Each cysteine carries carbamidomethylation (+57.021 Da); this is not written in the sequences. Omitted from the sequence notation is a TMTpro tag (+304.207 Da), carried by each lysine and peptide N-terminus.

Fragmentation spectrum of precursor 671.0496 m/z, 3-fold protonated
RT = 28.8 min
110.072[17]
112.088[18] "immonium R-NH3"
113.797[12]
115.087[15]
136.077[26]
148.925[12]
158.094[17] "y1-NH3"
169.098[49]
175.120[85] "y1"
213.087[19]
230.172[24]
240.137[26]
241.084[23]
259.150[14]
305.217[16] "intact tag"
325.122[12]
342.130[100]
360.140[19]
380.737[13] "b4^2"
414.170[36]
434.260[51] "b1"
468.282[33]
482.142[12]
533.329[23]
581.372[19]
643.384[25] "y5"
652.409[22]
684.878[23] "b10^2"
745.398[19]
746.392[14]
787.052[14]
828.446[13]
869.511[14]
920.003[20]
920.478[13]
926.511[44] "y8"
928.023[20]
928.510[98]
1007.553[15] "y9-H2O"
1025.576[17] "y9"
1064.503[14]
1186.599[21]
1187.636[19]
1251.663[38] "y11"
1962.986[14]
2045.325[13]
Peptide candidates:
1. EAVRPEVGPEVQQLR 0.90
Modified residues: only the fixed ones
Elemental formula: C81[13C]7H148N24[15N]2O27
Calculated mass: 2010.1183 Da
Error: +4.3 ppm
Bond coverage: 6 of 14
Protein match: Kelch-like protein 42 (Klhl42, Q8BFQ9)
Species: Mus musculus
Observed mass: 2010.127 Da

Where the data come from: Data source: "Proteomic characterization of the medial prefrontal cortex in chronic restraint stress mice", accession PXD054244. The sample is from Mus musculus. Sample details: material: medial prefrontal cortex. The digest was prepared with trypsin. Spectra were acquired on Orbitrap Fusion Lumos.